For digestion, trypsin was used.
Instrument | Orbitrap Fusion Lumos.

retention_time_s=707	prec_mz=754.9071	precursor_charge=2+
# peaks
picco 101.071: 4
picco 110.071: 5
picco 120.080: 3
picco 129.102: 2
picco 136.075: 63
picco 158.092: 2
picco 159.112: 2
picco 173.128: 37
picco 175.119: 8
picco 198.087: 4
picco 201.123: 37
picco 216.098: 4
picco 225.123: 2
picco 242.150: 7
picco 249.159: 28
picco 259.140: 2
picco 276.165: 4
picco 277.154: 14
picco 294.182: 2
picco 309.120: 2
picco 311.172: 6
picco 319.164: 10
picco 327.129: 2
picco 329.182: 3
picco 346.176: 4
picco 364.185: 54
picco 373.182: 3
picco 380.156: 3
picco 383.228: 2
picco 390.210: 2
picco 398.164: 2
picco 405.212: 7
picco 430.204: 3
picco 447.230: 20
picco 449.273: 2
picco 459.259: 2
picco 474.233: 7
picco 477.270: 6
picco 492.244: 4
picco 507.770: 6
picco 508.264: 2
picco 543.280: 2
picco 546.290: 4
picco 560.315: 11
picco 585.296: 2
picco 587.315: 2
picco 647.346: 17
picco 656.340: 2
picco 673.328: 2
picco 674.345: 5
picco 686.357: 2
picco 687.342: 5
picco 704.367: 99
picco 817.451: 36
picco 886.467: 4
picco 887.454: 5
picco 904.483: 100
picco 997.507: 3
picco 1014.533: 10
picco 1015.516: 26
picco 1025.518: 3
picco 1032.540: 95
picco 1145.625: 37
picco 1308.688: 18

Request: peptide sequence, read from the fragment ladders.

Precursor (2+) at m/z 754.9071: neutral mass 1507.800 Da.

y series (read from the C-terminus; start 19.018, water plus a proton):
y1 175.119: +156.101 = R
y2 276.165: +101.046 = T
y3 390.210: +114.045 = N
y4 447.230: +57.020 = G
y5 560.315: +113.085 = L/I
y6 647.346: +87.031 = S
y7 704.367: +57.021 = G
y8 817.451: +113.084 = L/I
y9 904.483: +87.032 = S
y10 1032.540: +128.057 = Q
y11 1145.625: +113.085 = L/I
y12 1308.688: +163.063 = Y
Step from the final y ion to the whole peptide (MH+): 200.12 = possibly L/I + S, or T + V (order not shown)

b ions read from the N-terminal end; the starting point is a proton (1.007):
b2 201.123: +200.116 = possibly L/I + S, or T + V (order not shown)
b3 364.185: +163.062 = Y
b4 477.270: +113.085 = L/I

Result: [200.116 Da]YLQSLGSLGNTR, incomplete where a mass is shown. L is written for L/I.

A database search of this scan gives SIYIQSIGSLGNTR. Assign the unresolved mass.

200.116: SI, 200.116 by calculation
Calculated mass 1507.799 Da; observed 1507.800 Da.

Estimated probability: 99%
Assignments: 904.483 y9 | 704.367 y7 | 1032.540 y10 | 136.075 Imm-Y | 364.185 b3 | 201.123 b2 | 1145.625 y11 | 173.128 a2 | 817.451 y8 | 249.159 internal IY-CO | 1015.516 y10-NH3 | 447.230 y4 | 1308.688 y12 | 647.346 y6 | 277.154 internal IY | 560.315 y5 | 1014.533 y10-H2O | 175.119 y1 | 405.212 internal YIQ | 242.150 internal IQ | 311.172 internal IQS-H2O | 477.270 b4 | 507.770 y10-H2O^2+ | 887.454 y9-NH3 | 687.342 y7-NH3 | 674.345 b6-H2O | 216.098 internal QS | 198.087 internal QS-H2O | 101.071 Imm-Q | 346.176 b3-H2O | 886.467 y9-H2O | 492.244 internal YIQS | 276.165 y2 | 430.204 y4-NH3 | 329.182 internal IQS | 373.182 y3-NH3 | 390.210 y3 | 449.273 a4 | 259.140 y2-NH3 | 686.357 y7-H2O | 587.315 b5-H2O | 459.259 b4-H2O | 508.264 y10-NH3^2+ | 158.092 y1-NH3